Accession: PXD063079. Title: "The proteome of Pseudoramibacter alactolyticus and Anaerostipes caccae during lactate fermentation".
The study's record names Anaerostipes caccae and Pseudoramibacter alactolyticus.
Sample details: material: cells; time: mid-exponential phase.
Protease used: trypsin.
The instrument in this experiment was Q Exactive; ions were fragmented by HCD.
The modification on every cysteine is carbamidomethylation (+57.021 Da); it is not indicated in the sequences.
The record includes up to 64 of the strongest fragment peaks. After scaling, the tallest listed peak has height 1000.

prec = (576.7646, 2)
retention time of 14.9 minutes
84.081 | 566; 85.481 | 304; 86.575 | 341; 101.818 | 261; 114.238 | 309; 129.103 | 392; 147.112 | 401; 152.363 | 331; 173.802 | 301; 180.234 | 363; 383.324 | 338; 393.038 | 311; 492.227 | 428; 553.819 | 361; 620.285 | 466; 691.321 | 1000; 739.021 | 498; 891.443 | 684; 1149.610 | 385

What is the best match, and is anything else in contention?
GGM(+15.99)SIAQSEEK (confidence 99%)

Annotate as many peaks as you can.
84.08  imm(K-NH3)
129.10  y(1)-H2O
147.11  y(1)
492.23  y(4)
620.29  y(5)
691.32  y(6)
891.44  y(8)

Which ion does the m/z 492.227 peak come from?
Assignment for m/z 492.227: y(4), i.e. the last 4 residues (SEEK), charge 1+.

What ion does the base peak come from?
That peak, m/z 691.321, is y(6): the last 6 residues (AQSEEK), charge 1+.